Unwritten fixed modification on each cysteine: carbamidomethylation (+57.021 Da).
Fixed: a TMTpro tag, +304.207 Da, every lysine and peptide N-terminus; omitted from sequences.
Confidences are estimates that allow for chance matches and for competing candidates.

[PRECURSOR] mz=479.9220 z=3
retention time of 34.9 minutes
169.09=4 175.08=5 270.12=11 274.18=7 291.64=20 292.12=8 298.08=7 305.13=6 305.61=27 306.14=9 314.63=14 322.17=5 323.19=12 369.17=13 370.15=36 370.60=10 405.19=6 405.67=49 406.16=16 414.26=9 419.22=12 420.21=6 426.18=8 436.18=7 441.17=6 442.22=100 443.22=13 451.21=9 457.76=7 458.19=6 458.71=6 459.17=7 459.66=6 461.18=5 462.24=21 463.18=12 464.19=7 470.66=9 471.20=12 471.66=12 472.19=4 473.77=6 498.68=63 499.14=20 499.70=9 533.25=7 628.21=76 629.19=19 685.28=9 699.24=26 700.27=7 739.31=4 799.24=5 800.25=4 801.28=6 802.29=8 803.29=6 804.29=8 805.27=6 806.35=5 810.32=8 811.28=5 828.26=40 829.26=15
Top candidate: HPAEAPNNGAR [confident]
Elemental formula: C54[13C]7H97N19[15N]2O19; Calculated monoisotopic mass: 1436.7445 Da; Explained intensity: 54%; Bonds covered: 6 of 10
Assignments: 175.08 (y1), 270.12 (b2 2+), 314.63 (y6 2+), 370.15 (b4 2+), 405.67 (b5 2+), 414.26 (a1), 442.22 (b1), 443.22 (b1 13C), 498.68 (y10 2+), 628.21 (y6), 629.19 (y6 13C), 699.24 (y7), 700.27 (y7 13C), 739.31 (b4), 810.32 (b5), 828.26 (y8), 829.26 (y8 13C)

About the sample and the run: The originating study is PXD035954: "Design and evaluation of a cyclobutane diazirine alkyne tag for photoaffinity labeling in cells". Taxonomy: Homo sapiens. Proteins were subjected to digestion with trypsin. Spectra were recorded on Orbitrap Fusion Lumos using CID fragmentation. Low-resolution MS/MS; allow 0.5 m/z on fragment masses.